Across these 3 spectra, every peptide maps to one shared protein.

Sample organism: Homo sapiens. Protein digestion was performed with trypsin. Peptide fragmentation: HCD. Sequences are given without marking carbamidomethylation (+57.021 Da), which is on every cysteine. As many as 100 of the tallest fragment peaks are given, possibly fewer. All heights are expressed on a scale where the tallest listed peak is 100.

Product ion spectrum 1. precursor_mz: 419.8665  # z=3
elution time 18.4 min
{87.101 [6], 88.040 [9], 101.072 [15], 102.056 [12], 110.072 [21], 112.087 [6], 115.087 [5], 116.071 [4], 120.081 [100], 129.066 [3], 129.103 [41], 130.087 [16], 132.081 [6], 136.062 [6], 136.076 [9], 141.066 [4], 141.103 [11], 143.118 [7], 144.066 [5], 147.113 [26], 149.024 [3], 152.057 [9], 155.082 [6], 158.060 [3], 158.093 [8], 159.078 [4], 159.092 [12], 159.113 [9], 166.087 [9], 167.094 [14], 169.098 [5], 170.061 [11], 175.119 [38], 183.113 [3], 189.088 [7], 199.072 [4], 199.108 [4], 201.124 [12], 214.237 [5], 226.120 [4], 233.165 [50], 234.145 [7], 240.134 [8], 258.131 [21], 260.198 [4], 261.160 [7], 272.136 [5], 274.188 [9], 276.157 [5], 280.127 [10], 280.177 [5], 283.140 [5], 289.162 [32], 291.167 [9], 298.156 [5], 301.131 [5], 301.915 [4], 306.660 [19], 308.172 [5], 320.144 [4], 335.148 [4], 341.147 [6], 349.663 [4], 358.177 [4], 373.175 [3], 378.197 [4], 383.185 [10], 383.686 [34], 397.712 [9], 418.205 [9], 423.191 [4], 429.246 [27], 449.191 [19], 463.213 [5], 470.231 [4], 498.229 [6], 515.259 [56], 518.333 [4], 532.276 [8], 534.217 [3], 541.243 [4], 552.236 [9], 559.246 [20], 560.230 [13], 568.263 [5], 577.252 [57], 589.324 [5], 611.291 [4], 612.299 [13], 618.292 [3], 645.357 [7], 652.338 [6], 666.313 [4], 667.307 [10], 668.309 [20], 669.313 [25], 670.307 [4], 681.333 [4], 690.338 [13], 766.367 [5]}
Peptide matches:
1) WKEDPSPENR [confident]
Peak assignments: 175.119 is y1, 289.162 is y2, 418.205 is y3, 515.259 is y4, 258.131 is y4 2+, 158.093 is b2 2+, 559.246 is b4, 280.127 is b4 2+, 272.136 is y2-NH3, 498.229 is y4-NH3, 681.333 is y6-H2O, 463.213 is y8-H2O 2+, 298.156 is b2-NH3, 541.243 is b4-H2O, 320.144 is b5-NH3 2+, 341.147 is PEN internal, 88.040 is imm D, 102.056 is imm E, 112.087 is imm R-NH3, 159.092 is imm W

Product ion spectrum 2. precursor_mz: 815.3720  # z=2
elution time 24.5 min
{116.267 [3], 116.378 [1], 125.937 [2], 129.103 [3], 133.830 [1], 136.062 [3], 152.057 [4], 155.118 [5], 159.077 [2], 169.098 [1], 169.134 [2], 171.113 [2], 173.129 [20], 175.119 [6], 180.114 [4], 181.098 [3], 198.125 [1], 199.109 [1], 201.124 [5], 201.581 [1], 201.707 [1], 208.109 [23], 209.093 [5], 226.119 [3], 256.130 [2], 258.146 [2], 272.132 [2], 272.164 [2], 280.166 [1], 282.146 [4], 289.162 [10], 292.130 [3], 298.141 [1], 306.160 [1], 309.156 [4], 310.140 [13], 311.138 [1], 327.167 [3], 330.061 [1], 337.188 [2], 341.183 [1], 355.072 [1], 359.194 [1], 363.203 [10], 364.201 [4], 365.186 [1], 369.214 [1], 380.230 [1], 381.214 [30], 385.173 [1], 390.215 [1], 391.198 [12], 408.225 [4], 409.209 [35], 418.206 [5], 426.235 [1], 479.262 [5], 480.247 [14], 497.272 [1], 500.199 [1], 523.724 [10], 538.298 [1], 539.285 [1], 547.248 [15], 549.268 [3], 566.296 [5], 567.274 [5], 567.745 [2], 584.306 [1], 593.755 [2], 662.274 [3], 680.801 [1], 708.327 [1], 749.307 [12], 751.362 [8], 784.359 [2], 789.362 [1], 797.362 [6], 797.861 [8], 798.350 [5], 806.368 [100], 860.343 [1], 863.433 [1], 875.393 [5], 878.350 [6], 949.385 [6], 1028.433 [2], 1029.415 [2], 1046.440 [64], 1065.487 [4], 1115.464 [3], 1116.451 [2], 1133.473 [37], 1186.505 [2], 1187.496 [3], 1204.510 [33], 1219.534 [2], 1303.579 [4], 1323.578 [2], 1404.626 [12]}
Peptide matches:
1) QPTVASPAESDEENR [confident]
Peak assignments: 175.119 is y1, 289.162 is y2, 418.206 is y3, 547.248 is y4, 662.274 is y5, 749.307 is y6, 878.350 is y7, 949.385 is y8, 1046.440 is y9, 523.724 is y9 2+, 1133.473 is y10, 1204.510 is y11, 1303.579 is y12, 1404.626 is y13, 226.119 is b2, 327.167 is b3, 426.235 is b4, 497.272 is b5, 584.306 is b6, 272.132 is y2-NH3, 860.343 is y7-H2O, 1028.433 is y9-H2O, 1029.415 is y9-NH3, 1115.464 is y10-H2O, 1116.451 is y10-NH3, 1186.505 is y11-H2O, 593.755 is y11-H2O 2+, 208.109 is b2-H2O, 209.093 is b2-NH3, 309.156 is b3-H2O, 310.140 is b3-NH3, 408.225 is b4-H2O, 409.209 is b4-NH3, 479.262 is b5-H2O, 480.247 is b5-NH3, 566.296 is b6-H2O, 567.274 is b6-NH3, 863.433 is b9-H2O, 1065.487 is b11-H2O, 1323.578 is b13-H2O, 198.125 is a2, 806.368 is p-H2O 2+, 159.077 is AS internal, 169.098 is PA internal, 171.113 is VA internal, 173.129 is TV-CO internal, 181.098 is PT-H2O internal, 199.109 is PT internal, 201.124 is TV internal, 256.130 is ASP internal, 258.146 is VAS internal, 298.141 is PAE internal, 359.194 is TVAS internal, 369.214 is PTVA internal, 385.173 is SPAE internal, 500.199 is PAESD internal

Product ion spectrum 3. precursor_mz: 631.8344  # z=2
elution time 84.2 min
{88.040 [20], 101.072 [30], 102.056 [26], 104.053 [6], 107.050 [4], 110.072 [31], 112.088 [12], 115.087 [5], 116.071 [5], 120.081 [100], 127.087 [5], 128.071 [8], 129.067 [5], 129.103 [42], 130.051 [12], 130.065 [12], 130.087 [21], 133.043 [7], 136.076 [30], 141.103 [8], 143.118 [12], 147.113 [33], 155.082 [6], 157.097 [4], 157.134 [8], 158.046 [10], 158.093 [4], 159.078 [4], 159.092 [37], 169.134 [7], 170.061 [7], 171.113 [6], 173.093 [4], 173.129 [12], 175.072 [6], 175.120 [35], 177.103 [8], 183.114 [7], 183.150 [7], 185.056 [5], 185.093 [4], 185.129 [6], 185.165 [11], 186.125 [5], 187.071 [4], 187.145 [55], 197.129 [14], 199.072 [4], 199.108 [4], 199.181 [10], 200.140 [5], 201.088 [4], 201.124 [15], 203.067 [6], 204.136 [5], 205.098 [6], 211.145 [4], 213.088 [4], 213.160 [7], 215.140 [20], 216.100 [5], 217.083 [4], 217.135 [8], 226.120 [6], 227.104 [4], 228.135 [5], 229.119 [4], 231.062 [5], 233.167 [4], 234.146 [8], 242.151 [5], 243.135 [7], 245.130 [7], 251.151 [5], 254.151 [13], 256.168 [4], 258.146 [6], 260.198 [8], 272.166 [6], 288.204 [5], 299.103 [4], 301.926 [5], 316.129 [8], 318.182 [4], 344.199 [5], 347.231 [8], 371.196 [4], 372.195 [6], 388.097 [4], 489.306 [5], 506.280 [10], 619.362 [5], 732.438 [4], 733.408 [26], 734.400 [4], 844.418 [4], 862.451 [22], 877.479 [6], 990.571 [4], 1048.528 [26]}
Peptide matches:
1) TLWENLSMIR [confident]
Peak assignments: 175.120 is y1, 288.204 is y2, 506.280 is y4, 619.362 is y5, 733.408 is y6, 862.451 is y7, 1048.528 is y8, 215.140 is b2, 844.418 is b7, 158.093 is y1-NH3, 197.129 is b2-H2O, 187.145 is a2, 102.056 is imm E, 104.053 is imm M, 112.088 is imm R-NH3, 159.092 is imm W

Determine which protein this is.
DNA-binding protein SATB1 (SATB1, Q01826).

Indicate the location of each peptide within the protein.
WKEDPSPENR (534-543), TLWENLSMIR (544-553), QPTVASPAESDEENR (628-642).

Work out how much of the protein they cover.
A total of 35 of 763 residues (5%).